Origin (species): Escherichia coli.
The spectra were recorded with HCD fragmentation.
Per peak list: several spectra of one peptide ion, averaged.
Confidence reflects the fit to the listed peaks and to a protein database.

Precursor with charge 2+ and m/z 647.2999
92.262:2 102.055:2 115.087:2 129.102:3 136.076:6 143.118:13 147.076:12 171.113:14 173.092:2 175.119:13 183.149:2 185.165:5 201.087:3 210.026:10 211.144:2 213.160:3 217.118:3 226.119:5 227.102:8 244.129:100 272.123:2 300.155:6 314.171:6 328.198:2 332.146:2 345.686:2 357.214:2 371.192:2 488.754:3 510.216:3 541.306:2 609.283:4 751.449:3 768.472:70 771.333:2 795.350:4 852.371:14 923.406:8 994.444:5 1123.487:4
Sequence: AVEAAGGEVCMTR, very strong, 99%
Modifications: none
Molecular formula: C51H88N16O19S2
Explained intensity: 26%
Cleavages seen: 8 of 12
Source protein: 3-deoxy-manno-octulosonate cytidylyltransferase (kdsB, P04951)
Residues: 57-69
Organism: Escherichia coli
Order not fixed by the main ion series: A1-V2, G7-E8, C10-T12
Matched peaks: 175.119 -> y1+ | 510.216 -> y4+ | 609.283 -> y5+ | 795.350 -> y7+ | 852.371 -> y8+ | 923.406 -> y9+ | 994.444 -> y10+ | 1123.487 -> y11+ | 171.113 -> b2+ | 300.155 -> b3+ | 371.192 -> b4+ | 143.118 -> a2+ | 272.123 -> int EAA | 102.055 -> imm(E)